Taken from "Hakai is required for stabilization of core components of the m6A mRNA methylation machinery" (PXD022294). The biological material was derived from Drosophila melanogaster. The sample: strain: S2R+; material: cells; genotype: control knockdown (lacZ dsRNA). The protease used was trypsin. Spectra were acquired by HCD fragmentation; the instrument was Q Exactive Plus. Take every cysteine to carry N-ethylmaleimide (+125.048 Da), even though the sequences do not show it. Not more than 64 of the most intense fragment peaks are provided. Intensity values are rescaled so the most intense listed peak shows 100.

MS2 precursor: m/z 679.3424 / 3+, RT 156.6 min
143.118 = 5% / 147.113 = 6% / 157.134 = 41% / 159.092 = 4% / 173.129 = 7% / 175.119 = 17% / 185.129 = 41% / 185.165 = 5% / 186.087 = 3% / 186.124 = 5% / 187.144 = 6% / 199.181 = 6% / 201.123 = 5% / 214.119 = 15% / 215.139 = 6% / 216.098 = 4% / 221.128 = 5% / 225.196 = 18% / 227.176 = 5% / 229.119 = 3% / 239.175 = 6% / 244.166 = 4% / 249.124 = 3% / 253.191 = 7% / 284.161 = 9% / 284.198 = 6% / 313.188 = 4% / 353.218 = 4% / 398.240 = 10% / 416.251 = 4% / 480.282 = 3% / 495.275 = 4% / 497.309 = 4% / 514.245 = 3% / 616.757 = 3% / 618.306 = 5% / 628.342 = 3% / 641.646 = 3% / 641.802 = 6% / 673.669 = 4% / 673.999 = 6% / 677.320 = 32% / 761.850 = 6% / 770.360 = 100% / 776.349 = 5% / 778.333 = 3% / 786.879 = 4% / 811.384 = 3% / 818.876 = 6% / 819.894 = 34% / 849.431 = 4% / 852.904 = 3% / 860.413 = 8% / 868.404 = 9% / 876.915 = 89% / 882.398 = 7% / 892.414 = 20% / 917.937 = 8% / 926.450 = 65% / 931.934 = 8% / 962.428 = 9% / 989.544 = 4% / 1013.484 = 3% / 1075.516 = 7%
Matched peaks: 157.134 -> a2+; 159.092 -> imm. W; 173.129 -> int. LS-CO; 175.119 -> y1+; 185.129 -> b2+; 186.124 -> int. VN-CO; 201.123 -> int. LS; 214.119 -> int. VN; 284.198 -> b3+; 313.188 -> int. VNV; 398.240 -> b4+; 480.282 -> b5-NH3+; 497.309 -> b5+; 641.802 -> y9++; 673.669 -> parent-NH3+++; 673.999 -> parent-NH3+++ iso1; 677.320 -> y10++; 761.850 -> y11-NH3++; 770.360 -> y11++; 811.384 -> y12-NH3++; 819.894 -> y12++; 868.404 -> y13-NH3++; 876.915 -> y13++; 917.937 -> y14-NH3++; 926.450 -> y14++
Call: ALVNVWAQHLSEECRR 0.90
Modified residues: only the fixed ones
Chemical formula: C88H138N28O26S
Theoretical neutral mass: 2035.0058 Da
Mass error: -0.2 ppm
Precursor neutral mass: 2035.005 Da